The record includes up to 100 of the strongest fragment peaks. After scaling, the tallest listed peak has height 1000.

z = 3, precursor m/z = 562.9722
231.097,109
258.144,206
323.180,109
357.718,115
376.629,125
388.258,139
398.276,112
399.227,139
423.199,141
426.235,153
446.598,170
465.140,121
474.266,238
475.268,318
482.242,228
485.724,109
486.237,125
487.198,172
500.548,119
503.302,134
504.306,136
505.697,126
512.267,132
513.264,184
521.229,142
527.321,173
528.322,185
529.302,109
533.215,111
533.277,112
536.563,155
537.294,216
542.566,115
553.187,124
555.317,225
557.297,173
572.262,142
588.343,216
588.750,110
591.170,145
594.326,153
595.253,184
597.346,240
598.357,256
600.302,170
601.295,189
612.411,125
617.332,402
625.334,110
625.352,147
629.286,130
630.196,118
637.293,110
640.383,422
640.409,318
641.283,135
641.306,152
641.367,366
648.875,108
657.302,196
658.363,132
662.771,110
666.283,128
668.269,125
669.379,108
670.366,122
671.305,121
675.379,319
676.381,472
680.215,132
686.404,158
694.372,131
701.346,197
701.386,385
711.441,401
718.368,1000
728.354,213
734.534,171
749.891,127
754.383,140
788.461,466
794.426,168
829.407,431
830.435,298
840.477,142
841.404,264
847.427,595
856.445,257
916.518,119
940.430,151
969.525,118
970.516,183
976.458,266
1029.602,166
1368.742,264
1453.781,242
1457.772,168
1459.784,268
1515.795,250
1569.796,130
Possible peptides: {"IKLEGVAEETDNLQK": "90%"}
Formula: C72H123N19O27
Monoisotopic mass: 1685.8836 Da
Explained intensity: 24%
Protein: Laminin subunit alpha-1 (LAMA1, P25391)
Protein positions: 1617-1631
Protein's organism: Homo sapiens
Neutral mass: 1685.895 Da
Residues the ladder does not order: I1-V6, D11-N12, L13-K15
Interpreted peaks:
y2-NH3: 258.14
y3: 388.26
internal LEGV: 399.23
precursor-NH3 3+: 557.30
y5-NH3: 600.30
a6: 612.41
y5: 617.33
b6: 640.41
y6-NH3: 701.35
b7: 711.44
y6: 718.37
y7-H2O: 829.41
b8: 840.48
y7: 847.43
b9: 969.53
y8: 976.46

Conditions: Source organism: Homo sapiens. Conditions of this sample: material: cerebral cortex; clinical group: Alzheimer disease; extract: sarkosyl-insoluble fraction. Digestion: trypsin. Instrument used: timsTOF Pro.